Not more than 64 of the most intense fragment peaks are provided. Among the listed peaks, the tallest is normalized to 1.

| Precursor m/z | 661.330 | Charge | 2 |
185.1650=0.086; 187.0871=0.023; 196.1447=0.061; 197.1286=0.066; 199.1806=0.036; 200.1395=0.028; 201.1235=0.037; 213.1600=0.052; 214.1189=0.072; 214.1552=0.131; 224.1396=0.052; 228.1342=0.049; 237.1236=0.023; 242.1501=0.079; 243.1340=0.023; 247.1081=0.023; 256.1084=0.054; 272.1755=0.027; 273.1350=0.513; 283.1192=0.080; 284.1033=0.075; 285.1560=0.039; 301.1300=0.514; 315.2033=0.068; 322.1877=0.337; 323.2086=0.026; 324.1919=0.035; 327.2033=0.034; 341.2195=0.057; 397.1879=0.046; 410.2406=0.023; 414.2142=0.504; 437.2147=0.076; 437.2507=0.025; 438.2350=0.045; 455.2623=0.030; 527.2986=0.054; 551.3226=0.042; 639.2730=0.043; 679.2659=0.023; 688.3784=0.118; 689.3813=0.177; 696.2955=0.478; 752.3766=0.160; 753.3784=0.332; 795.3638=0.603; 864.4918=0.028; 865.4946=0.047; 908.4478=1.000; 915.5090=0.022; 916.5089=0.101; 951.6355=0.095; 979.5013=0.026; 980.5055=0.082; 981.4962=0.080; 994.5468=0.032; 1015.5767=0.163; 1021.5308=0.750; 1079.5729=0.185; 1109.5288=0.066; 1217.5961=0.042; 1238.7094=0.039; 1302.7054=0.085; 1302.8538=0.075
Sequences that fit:
1) NWIIVGSDDFR [firm]
Modifications: none | Share of listed intensity explained: 62% | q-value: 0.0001 | Neutral mass: 1320.645 Da
Annotation:
322.19: y(2)
437.21: y(3)
639.27: y(5)
696.30: y(6)
795.36: y(7)
908.45: y(8)
1021.53: y(9)
301.13: b(2)
414.21: b(3)
527.30: b(4)
679.27: y(6)-17
283.12: b(2)-18
284.10: b(2)-17
397.19: b(3)-17
273.14: a(2)
185.17: int(IV-28)
213.16: int(IV)

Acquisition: Sample: Saccharomyces cerevisiae. The sample: material: affinity pull-down eluate. Protein digestion was performed with trypsin. Data acquired on Orbitrap Fusion Lumos. Fragment peaks have been charge-reduced to 1+ wherever their charge could be determined.